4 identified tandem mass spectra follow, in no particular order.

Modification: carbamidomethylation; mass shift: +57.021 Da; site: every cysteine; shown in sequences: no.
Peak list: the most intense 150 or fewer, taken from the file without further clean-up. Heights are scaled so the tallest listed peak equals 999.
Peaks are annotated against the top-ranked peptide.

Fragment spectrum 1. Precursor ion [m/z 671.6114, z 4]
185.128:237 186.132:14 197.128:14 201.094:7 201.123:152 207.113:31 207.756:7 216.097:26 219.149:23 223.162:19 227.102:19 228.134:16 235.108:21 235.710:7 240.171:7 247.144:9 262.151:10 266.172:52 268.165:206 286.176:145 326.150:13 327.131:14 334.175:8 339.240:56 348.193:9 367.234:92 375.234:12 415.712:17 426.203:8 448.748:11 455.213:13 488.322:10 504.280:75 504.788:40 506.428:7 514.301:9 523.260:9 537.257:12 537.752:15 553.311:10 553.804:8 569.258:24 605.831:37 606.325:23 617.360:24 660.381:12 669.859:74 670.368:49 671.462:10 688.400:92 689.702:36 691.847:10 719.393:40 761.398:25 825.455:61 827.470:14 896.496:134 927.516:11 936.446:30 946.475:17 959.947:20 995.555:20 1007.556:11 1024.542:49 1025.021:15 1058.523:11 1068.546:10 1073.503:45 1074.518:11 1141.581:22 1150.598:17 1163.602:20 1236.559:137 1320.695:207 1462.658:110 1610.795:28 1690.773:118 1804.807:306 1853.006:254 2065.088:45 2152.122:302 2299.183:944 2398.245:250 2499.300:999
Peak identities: y4^2+ at 266.17 | y5 at 660.38 | y8 at 1007.56 | y8^2+ at 504.28 | y15 at 1853.01 | y17 at 2065.09 | y18 at 2152.12 | y19 at 2299.18 | y20 at 2398.25 | y21 at 2499.30 | b2 at 185.13 | b3 at 286.18 | b12 at 1320.70 | y7-17 at 827.47 | y17-17^2+ at 1024.54 | y19-17^2+ at 1141.58 | b3-18 at 268.17 | b4-18 at 367.23 | b5-18 at 514.30 | b19-17^2+ at 1068.55 | TV internal at 201.12 | FS-28 internal at 207.11 | VF-28 internal at 219.15 | QV internal at 228.13 | FS internal at 235.11 | VF internal at 247.14 | VFS internal at 334.18 | TVF internal at 348.19 | b2 13C at 186.13
Peptide call: AITVFSPDGRLYQVEYAIETVRR (0.90)
Mods: none
Chemical formula: C121H191N33O36
Backbone bonds with an ion: 10 of 22
Protein match: Proteasome subunit alpha (psmA1, A0A060HMB0)
Residues: 11-33
Organism: Nitrososphaera viennensis
Order not fixed by the main ion series: A1-I2, P7-D8, G9-Y12, Q13-E15, Y16-I18, T20-R23

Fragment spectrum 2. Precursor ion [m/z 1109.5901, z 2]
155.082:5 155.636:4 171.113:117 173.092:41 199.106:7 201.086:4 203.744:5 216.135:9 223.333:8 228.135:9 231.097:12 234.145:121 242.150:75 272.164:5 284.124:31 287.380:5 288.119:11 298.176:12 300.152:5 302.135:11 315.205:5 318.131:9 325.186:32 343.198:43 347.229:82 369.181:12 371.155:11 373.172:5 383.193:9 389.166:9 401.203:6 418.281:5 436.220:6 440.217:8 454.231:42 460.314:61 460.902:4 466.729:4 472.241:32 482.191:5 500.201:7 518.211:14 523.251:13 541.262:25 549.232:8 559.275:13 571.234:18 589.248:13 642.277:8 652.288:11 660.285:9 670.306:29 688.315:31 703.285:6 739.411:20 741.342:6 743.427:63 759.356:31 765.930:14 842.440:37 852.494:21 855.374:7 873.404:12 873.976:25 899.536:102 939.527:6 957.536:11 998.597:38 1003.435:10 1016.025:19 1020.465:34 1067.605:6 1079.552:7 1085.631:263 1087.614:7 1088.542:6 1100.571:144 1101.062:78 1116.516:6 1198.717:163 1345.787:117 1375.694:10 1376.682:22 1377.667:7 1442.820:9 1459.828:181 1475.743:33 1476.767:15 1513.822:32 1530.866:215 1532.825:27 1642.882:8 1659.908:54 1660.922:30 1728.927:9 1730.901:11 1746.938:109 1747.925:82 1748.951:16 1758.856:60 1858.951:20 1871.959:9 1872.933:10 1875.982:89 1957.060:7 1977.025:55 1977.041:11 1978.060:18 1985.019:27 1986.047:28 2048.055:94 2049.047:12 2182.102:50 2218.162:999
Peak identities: y2 at 234.15 | y3 at 347.23 | y4 at 460.31 | y7 at 743.43 | y8 at 899.54 | y9 at 998.60 | y10 at 1085.63 | y11 at 1198.72 | y12 at 1345.79 | y13 at 1459.83 | y14 at 1530.87 | y14^2+ at 765.93 | y15 at 1659.91 | y16 at 1746.94 | y16^2+ at 873.98 | y17 at 1875.98 | y18 at 1977.03 | y19 at 2048.06 | b2 at 171.11 | b3 at 242.15 | b4 at 343.20 | b5 at 472.24 | b6 at 559.28 | b7 at 688.32 | b8 at 759.36 | b9 at 873.40 | b10 at 1020.47 | b14 at 1475.74 | b17 at 1758.86 | b18 at 1871.96 | b19 at 1985.02 | y2-18 at 216.14 | y14-17 at 1513.82 | y15-17 at 1642.88 | y16-18 at 1728.93 | y17-17 at 1858.95 | y19-17^2+ at 1016.03 | b4-18 at 325.19 | b5-18 at 454.23 | b6-18 at 541.26 | b7-18 at 670.31 | b8-18 at 741.34 | b9-18 at 855.37 | b10-17 at 1003.44 | b11-17 at 1116.52 | a4 at 315.21 | precursor-18^2+ at 1100.57 | precursor at 2218.16 | GP internal at 155.08 | AT internal at 173.09 | EA internal at 201.09 | TE internal at 231.10 | GPE internal at 284.12 | SEA internal at 288.12 | ATE internal at 302.14 | TES internal at 318.13 | ATES internal at 389.17 | VATE internal at 401.20 | y15 13C at 1660.92 | y19 13C at 2049.05
Peptide call: AVATESEANFISVRGPELLSK (0.99)
Mods: none
Chemical formula: C97H160N26O33
Backbone bonds with an ion: 16 of 20
Protein match: AAA family ATPase, CDC48 subfamily protein (cdc48-6, A0A060HU21)
Residues: 503-523
Organism: Nitrososphaera viennensis
Order not fixed by the main ion series: A1-V2, G15-E17, S20-K21

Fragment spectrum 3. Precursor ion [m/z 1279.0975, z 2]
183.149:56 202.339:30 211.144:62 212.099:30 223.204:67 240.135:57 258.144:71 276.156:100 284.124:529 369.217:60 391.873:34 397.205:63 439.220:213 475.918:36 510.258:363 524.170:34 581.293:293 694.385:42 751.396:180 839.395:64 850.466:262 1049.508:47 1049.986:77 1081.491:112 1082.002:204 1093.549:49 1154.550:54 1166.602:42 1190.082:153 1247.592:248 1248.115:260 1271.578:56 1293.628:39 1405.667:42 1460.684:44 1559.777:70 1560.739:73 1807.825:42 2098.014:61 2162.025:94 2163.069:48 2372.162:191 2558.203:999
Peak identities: y2 at 276.16 | y3 at 439.22 | y4 at 510.26 | y5 at 581.29 | y6 at 694.39 | y7 at 751.40 | y8 at 850.47 | y11 at 1093.55 | y13 at 1293.63 | b3 at 284.12 | b4 at 397.21 | y2-18 at 258.14 | y14-17 at 1405.67
Peptide call: DAPLPASM[Oxidation]QAHEEAAGDVGLAAYEK (0.90)
Mods: oxidation on M8
Chemical formula: C109H169N29O40S
Backbone bonds with an ion: 11 of 24
Protein match: Uncharacterized protein (NVIE_010650, A0A060HNZ6)
Residues: 72-96
Organism: Nitrososphaera viennensis
Order not fixed by the main ion series: D1-P3, P5-E12, E13-A14, A15-D17, E24-K25

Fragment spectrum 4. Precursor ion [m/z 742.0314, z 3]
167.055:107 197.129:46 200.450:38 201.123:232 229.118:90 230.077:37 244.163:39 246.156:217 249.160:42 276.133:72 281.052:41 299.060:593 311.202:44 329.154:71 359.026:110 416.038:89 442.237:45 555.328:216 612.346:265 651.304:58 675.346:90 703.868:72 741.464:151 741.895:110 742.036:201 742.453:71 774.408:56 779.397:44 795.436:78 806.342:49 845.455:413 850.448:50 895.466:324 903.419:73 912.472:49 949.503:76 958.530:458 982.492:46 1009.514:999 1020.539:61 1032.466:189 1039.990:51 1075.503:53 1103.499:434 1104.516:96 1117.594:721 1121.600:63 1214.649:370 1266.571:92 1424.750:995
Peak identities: y6 at 774.41 | y7 at 845.46 | y8 at 958.53 | y9 at 1121.60 | b7 at 903.42 | b8 at 1032.47 | b9 at 1103.50 | b10 at 1266.57 | y16-18^2+ at 982.49 | a9 at 1075.50 | precursor^3+ at 742.04
Peptide call: EIRPYEDEAYLAERLNDK (0.90)
Mods: none
Chemical formula: C97H150N26O34
Backbone bonds with an ion: 6 of 17
Protein match: Putative acyl-CoA dehydrogenase (NVIE_002060, A0A060HCA3)
Residues: 45-62
Organism: Nitrososphaera viennensis
Order not fixed by the main ion series: E1-D7, E13-K18

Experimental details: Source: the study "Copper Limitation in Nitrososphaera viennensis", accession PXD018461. The sample analysed here came from Nitrososphaera viennensis EN76. Digestion protease: trypsin. The mass spectrometer was Q Exactive Plus. Fragments with a clear isotope pattern were recalculated as singly charged ions.